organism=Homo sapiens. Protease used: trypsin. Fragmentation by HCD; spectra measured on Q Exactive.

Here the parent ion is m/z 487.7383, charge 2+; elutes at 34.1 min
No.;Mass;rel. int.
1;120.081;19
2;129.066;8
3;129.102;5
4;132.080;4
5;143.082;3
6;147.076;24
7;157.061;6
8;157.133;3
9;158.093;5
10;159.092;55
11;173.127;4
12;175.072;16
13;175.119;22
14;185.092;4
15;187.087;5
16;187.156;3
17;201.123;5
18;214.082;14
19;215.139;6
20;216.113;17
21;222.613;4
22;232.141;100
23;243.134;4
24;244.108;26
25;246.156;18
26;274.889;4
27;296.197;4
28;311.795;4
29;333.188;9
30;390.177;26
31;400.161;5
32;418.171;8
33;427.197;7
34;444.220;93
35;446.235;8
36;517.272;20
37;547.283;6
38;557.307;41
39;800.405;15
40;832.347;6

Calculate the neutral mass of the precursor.
Neutral mass: 973.462 Da; formula: (m/z − 1.00728) × 2.

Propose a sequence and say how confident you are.
SSGWIPDGR, probability 99%

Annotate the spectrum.
y1 175.119; y2 232.141; y4 444.220; y4^2 222.613; y5 557.307; y7 800.405; b2 175.072; b4 418.171; y1-17 158.093; y4-17 427.197; b2-18 157.061; b3-18 214.082; b4-18 400.161; a2 147.076; a4 390.177; int GW-28 216.113; int GW 244.108; immonium W 159.092

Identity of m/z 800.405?
That peak, m/z 800.405, is y7: the last 7 residues (GWIPDGR), charge 1+.

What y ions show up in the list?
y1, y2, y4, y5 and y7.

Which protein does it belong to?
Sodium channel modifier 1 (SCNM1, Q9BWG6), residues 198 to 206.

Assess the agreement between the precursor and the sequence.
With a calculated m/z of 487.7381, the error comes to +0.3 ppm.